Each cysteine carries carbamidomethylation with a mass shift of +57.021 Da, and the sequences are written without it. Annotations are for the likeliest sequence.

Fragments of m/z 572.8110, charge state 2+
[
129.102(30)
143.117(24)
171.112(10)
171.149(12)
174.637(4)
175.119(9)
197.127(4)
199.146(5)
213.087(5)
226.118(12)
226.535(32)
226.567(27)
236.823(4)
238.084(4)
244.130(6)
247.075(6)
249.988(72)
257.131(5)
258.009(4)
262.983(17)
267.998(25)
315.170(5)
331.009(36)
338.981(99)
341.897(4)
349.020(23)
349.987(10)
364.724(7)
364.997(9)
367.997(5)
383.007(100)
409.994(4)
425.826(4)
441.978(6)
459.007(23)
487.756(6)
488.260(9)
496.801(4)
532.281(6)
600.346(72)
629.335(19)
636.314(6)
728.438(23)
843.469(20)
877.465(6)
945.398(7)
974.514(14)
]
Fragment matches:
ion	m/z
y_1	175.119
y_5	600.346
y_6	728.438
y_6²⁺	364.724
y_7	843.469
y_8	974.514
y_8²⁺	487.756
b_2	171.112
a_2	143.117
Best candidate: GLMDKPTNIR, near certain, 99%
PTMs: none | Theoretical neutral mass: 1143.6070 Da | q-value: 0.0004 | Precursor neutral mass: 1143.607 Da

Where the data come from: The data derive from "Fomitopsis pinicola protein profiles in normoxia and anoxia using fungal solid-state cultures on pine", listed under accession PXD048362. Sample source (organism): Fomitopsis pinicola. The sample was digested using trypsin. MS instrument: Orbitrap Exploris 480.